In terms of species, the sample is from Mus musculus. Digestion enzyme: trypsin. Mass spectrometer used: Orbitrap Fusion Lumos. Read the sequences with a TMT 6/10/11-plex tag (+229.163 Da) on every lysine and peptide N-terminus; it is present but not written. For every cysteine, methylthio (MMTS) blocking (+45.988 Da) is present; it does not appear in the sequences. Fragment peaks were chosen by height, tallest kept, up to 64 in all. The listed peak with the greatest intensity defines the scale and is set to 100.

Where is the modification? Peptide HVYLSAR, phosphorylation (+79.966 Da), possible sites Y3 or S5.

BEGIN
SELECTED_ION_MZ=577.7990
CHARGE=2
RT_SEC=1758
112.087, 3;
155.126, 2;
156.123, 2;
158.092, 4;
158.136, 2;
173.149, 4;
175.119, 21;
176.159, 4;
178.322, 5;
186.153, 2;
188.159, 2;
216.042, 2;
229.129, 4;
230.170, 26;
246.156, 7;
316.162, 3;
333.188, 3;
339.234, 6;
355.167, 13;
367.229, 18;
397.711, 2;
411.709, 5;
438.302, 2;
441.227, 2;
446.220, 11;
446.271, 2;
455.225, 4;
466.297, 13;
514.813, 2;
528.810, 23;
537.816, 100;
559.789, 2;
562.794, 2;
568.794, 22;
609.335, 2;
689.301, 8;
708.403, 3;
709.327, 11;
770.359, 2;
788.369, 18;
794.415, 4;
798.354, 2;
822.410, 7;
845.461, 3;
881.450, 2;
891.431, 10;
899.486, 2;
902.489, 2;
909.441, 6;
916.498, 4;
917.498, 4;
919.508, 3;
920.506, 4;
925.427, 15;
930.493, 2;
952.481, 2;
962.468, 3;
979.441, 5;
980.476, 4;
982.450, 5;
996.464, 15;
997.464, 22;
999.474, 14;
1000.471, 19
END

The ions b4++ at 411.709, b3 at 709.327 and b4 at 822.410 fit Y3 and not S5. Site assignment: Y3 (HVY[Phospho]LSAR).

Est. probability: 0.99
Peak assignments: 230.17 intact tag, 528.81 p-H3PO4++, 568.79 p-H2O++, 175.12 y1, 788.37 y6, 367.23 b1, 466.30 b2, 709.33 b3, 446.22 b5-H2O++, 891.43 b5-H2O, 689.30 y5, 822.41 b4, 246.16 y2, 909.44 b5, 339.23 a1, 411.71 b4++, 794.42 a4, 455.23 b5++, 158.09 y1-NH3, 229.13 y2-NH3, 980.48 b6, 962.47 b6-H2O, 316.16 y3-NH3, 333.19 y3, 112.09 imm(R-NH3), 952.48 a6, 881.45 a5, 446.27 y4, 770.36 y6-H2O, 438.30 a2, 216.04 imm(Y(ph))